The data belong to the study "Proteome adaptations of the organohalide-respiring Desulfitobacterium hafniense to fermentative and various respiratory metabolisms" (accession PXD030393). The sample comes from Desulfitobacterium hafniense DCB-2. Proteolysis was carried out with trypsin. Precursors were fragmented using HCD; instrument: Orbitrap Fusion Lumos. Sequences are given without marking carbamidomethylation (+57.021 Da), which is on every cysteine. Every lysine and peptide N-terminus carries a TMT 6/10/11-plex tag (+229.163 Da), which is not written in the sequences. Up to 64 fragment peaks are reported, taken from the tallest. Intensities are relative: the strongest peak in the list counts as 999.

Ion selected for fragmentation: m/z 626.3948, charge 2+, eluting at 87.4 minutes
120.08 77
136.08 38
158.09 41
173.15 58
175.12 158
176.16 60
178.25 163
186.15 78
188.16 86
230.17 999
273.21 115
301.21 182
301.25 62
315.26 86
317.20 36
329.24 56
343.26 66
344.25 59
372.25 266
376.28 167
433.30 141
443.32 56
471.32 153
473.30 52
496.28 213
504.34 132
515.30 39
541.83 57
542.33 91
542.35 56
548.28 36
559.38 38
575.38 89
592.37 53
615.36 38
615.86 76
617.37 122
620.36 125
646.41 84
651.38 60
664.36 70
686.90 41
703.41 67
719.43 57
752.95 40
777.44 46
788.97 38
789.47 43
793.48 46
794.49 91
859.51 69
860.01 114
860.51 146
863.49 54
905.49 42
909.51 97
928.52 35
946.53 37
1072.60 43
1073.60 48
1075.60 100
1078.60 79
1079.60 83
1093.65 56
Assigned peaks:
  376.28 y(1)
  317.20 b(1)
  664.36 b(4)
  777.44 b(5)
  230.17 cleaved tag
Best match: SLAM[Dioxidation]IVK
ID confidence: 0.40